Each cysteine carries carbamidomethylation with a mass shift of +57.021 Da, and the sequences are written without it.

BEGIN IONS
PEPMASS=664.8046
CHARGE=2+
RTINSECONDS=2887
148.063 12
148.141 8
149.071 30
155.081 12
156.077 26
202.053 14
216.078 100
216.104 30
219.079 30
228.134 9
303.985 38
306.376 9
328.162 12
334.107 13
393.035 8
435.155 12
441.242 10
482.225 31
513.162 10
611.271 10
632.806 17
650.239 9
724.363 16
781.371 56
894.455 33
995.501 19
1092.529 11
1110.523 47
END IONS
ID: AM[Oxidation]DTLGLEYGDK
Assignment confidence: high
Monoisotopic mass: 1327.5966 Da; Precursor mass error: -1.5 ppm; Intensity explained: 46%; Protein: Guanine nucleotide-binding protein G(o) subunit alpha (gnao1a, F8W442); Protein positions: 87-98; Taxon: Danio rerio
Peak annotations:
b2-CH4SO	155.081
b2	219.079
b3	334.107
b4	435.155
y4	482.225
y5	611.271
precursor-CH4SO(2+)	632.806
y7	781.371
y8	894.455
y9	995.501
y10-H2O	1092.529
y10	1110.523

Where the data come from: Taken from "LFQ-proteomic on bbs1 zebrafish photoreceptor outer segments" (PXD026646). The material is from Danio rerio. Conditions of this sample: material: photoreceptor outer segments (retina); genotype: wild type sibling; time: adult, 5 months; extract: sucrose gradient enriched outer segments. The digestion used trypsin. Instrument: Q Exactive HF; fragmentation: HCD.